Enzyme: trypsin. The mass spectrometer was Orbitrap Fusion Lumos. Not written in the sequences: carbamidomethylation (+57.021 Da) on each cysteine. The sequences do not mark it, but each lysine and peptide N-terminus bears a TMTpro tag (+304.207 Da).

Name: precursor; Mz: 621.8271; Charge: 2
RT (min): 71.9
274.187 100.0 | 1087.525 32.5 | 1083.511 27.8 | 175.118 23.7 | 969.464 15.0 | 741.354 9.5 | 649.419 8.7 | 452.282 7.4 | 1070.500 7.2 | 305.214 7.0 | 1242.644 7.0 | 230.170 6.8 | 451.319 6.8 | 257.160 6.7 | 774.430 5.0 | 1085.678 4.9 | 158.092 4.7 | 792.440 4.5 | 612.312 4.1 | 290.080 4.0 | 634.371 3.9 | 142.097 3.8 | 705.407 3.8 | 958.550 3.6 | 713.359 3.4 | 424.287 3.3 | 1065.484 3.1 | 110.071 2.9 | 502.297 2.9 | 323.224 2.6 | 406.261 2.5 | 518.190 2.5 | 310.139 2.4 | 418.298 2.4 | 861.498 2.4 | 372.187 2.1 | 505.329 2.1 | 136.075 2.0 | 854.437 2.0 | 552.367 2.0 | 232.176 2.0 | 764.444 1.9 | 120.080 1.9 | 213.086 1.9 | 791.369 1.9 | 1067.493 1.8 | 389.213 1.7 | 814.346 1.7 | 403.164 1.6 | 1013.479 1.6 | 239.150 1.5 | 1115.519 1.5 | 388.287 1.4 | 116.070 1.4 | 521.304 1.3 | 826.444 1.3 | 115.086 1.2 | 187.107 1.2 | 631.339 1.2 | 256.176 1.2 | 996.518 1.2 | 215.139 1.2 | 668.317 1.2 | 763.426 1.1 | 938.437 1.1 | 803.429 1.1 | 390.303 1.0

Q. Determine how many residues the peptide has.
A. Length: 7 residues.

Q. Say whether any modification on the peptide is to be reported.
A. None to report.

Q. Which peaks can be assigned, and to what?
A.
- imm(F), 120.080
- y1-NH3, 158.092
- y1, 175.118
- y2-H2O, 256.176
- y2-NH3, 257.160
- y2, 274.187
- internal CE, 290.080
- intact tag, 305.214
- y3-NH3, 372.187
- y3, 389.213
- internal CEI, 403.164
- a1, 424.287
- b1, 452.282
- y4, 502.297
- internal CEID, 518.190
- b2, 612.312
- y5, 631.339
- a3, 713.359
- b3, 741.354
- y6, 791.369
- a4, 826.444
- b4, 854.437
- b5, 969.464
- prec, 1242.644

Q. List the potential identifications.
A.
- FCEIDVR, 0.99

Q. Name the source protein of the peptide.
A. Protein delta homolog 1 (Dlk1, Q09163), residues 84 to 90.

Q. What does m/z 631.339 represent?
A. It is y5 at m/z 631.339: the last 5 residues (EIDVR), charge 1+.